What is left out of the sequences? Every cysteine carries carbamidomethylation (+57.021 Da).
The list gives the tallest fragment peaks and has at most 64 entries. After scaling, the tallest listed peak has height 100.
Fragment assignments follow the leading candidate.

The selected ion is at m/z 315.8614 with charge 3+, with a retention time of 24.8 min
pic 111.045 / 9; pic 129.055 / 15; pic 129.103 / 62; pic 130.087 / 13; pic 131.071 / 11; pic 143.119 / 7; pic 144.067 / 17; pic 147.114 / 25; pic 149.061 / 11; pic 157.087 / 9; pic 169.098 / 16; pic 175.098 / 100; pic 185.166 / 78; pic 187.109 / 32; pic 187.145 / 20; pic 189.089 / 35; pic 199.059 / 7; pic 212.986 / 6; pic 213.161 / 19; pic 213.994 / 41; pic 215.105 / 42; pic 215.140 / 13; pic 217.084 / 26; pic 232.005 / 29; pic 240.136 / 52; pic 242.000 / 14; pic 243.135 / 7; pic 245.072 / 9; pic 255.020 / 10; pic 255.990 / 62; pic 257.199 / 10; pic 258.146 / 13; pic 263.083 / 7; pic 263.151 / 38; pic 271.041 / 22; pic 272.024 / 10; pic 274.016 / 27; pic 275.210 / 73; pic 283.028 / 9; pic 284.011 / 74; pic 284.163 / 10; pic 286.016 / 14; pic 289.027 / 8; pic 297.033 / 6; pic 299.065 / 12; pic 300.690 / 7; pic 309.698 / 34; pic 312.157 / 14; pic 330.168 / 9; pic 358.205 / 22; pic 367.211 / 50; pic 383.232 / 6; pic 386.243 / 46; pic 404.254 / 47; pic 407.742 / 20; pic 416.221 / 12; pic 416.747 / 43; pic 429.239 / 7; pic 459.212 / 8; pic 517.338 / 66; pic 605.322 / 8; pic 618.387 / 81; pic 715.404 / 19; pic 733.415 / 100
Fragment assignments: {"y6": 733.415, "y5": 618.387, "a2": 185.166, "y2": 275.210, "y4": 517.338, "y1-18": 129.103, "EK-18 internal": 240.136, "y6^2": 367.211, "y3": 404.254, "y3-18": 386.243, "y7^2": 416.747, "VD internal": 215.105, "DT-28 internal": 189.089, "y5^2": 309.698, "VD-28 internal": 187.109, "DT internal": 217.084, "y1": 147.114, "y6-18^2": 358.205, "y7-18^2": 407.742, "TI-28 internal": 187.145, "y6-18": 715.404, "b2": 213.161, "DTI-18 internal": 312.157, "EK internal": 258.146, "y1-17": 130.087, "TI internal": 215.140, "y2-18": 257.199, "DTI internal": 330.168, "DTIE internal": 459.212, "IE internal": 243.135, "y5-18^2": 300.690, "b4": 429.239}
Proposed peptide: LVDTIEKK
Confidence: 0.99
Next best: nothing close
Chemical formula: C42H76N10O14
Precursor mass error: +8.6 ppm
Explained intensity: 63%
Backbone bonds with an ion: 7 of 7
Protein: Guanylate-binding protein 4 (GBP4, Q96PP9)
Position in protein: 398-405
Neutral mass: 944.562 Da

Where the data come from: Sample origin: Homo sapiens. The protein sample was treated with trypsin for digestion. The data were collected using HCD fragmentation.